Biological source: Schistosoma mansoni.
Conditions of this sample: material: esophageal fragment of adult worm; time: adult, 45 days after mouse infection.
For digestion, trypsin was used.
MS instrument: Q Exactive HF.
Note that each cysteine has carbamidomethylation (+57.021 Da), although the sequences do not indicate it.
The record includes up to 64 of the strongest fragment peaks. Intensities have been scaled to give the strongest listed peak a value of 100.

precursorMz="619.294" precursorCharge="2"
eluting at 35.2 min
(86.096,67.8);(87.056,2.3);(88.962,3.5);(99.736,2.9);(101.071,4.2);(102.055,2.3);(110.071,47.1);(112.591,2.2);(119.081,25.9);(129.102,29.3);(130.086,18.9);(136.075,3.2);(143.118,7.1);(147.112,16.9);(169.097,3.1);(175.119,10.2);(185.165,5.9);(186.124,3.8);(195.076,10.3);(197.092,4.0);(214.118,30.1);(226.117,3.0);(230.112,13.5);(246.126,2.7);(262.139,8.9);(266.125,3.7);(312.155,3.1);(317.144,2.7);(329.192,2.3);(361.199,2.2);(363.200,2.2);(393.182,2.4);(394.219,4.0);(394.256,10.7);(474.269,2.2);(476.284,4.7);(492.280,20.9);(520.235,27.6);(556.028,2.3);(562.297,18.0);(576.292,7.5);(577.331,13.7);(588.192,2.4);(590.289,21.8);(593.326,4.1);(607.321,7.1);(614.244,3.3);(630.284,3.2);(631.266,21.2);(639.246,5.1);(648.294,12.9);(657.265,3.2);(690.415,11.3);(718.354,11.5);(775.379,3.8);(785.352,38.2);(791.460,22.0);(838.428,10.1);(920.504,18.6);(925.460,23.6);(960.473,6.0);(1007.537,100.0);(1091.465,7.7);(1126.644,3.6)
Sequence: [Gln->pyro-Glu]-QDLLHQGSNDK (prob. 99%)
Modified residues: cyclisation to pyroglutamate on the N-terminus
Calculated mass: 1236.5735 Da
Intensity explained: 46%
Bond coverage: 6 of 10
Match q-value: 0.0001
Measured neutral mass: 1236.573 Da
Residues whose order the peaks leave open: Q1-L4, S8-N9
Identified fragments: 147.11 y1, 262.14 y2, 520.24 y5, 648.29 y6, 785.35 y7, 393.18 y7++, 590.29 b5, 718.35 b6, 775.38 b7, 1091.47 b10, 129.10 y1-H2O, 130.09 y1-NH3, 630.28 y6-H2O, 631.27 y6-NH3, 312.16 a3, 562.30 a5, 86.10 imm. L/I, 87.06 imm. N, 101.07 imm. Q, 110.07 imm. H
Probably mixed in: TQSETLTLTSR [z=2] - 175.12 y1, 230.11 b2, 317.14 b3, 363.20 y3, 476.28 y4, 577.33 y5, 690.42 y6, 791.46 y7, 920.50 y8, 1007.54 y9